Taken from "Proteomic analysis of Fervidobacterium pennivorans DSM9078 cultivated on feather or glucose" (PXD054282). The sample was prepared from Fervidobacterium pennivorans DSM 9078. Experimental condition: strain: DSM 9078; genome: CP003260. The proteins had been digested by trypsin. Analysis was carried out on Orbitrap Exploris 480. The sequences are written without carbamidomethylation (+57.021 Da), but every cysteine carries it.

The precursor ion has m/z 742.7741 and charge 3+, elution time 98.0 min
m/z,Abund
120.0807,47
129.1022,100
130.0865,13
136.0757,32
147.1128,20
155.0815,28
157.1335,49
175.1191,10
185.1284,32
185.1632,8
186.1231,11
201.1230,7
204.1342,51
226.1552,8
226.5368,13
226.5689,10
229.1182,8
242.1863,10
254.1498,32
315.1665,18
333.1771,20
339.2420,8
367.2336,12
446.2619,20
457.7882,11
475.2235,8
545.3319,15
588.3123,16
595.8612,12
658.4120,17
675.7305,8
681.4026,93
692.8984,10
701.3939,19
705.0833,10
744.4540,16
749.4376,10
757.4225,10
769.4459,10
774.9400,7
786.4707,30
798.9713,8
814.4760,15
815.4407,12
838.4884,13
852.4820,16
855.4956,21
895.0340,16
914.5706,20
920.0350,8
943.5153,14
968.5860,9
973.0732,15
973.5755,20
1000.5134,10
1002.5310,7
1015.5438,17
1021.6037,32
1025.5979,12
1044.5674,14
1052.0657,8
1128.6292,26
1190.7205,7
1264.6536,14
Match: LAPGVLKELDYLKQLVIEGK
Chance of being right: 0.99
PTMs: none | Elemental formula: C104H176N24O29 | Mass error: -1.4 ppm | Share of listed intensity explained: 62% | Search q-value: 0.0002 | Protein match: ABC-type transport system, periplasmic component/surface lipoprotein (Ferpe_0004, H9U9H4) | Protein positions: 325-344 | Precursor neutral mass: 2225.300 Da | Order taken from the database: G4-V5, K7-D10, Y11-L12
Annotation: y1-H2O (129.1022), y1-NH3 (130.0865), Y immonium (136.0757), y1 (147.1128), a2 (157.1335), b2 (185.1284), y2-H2O (186.1231), y2 (204.1342), int. PGV (254.1498), y3-H2O (315.1665), y3 (333.1771), int. PGVL (367.2336), y4 (446.2619), y8²⁺ (457.7882), y5 (545.3319), y10²⁺ (595.8612), y6 (658.4120), y18³⁺ (681.4026), y12-NH3²⁺ (701.3939), y19³⁺ (705.0833), y7-NH3 (769.4459), y7 (786.4707), y14²⁺ (838.4884), y15²⁺ (895.0340), y8 (914.5706), y17²⁺ (973.0732), y17²⁺ iso1 (973.5755), y18²⁺ (1021.6037), y10 (1190.7205)